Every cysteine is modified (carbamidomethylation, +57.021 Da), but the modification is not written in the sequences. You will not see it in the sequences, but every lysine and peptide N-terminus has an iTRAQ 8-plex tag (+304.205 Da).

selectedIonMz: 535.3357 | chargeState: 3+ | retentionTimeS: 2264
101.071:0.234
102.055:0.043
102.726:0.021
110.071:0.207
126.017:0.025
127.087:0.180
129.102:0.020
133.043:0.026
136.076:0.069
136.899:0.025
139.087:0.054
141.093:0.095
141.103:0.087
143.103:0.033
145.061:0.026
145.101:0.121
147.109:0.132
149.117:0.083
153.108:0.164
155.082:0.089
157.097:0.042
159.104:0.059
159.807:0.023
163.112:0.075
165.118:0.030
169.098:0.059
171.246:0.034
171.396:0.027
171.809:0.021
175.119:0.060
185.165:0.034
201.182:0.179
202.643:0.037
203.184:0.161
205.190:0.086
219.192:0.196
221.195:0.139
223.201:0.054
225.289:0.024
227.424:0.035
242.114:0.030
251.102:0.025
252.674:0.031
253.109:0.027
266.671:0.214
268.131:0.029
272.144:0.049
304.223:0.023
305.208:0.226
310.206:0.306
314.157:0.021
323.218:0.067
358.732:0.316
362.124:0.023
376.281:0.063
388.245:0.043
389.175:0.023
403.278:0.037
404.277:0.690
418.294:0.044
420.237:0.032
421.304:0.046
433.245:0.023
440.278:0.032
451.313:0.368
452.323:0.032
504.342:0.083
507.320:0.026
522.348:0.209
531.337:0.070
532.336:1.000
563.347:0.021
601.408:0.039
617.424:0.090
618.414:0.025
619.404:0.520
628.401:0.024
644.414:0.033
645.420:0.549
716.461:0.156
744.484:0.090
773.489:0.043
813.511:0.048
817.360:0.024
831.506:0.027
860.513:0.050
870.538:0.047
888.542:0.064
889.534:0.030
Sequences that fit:
1) VQLVSGPPAK [very high, 99%]
PTMs: only the fixed ones; Molecular formula: C59[13C]14H126N18[15N]2O19; Theoretical neutral mass: 1602.9919 Da; Share of listed intensity explained: 62%; Order not shown by the fragments: none
Marked peaks: 101.071 Imm-Q; 127.087 internal-GP-CO; 141.103 internal-PA-CO; 145.061 internal-SG; 155.082 internal-GP; 169.098 internal-PA; 242.114 internal-SGP; 305.208 intact tag; 310.206 y3++; 358.732 y4++; 376.281 a1+; 404.277 b1+; 451.313 y1+; 504.342 a2+; 522.348 y2+; 532.336 b2+; 617.424 a3+; 619.404 y3+; 628.401 b3-NH3+; 645.420 b3+; 716.461 y4+; 744.484 b4+; 773.489 y5+; 813.511 b5-H2O+; 831.506 b5+; 860.513 y6+; 870.538 b6-H2O+; 888.542 b6+

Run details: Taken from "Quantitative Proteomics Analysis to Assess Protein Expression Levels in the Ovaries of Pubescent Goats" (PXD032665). The sample comes from Capra hircus. Experimental condition: strain: Anhui white goat; material: ovary; itraq mix: prepubertal and pubertal ovaries. Protein cleavage by trypsin. The instrument in this experiment was Q Exactive HF.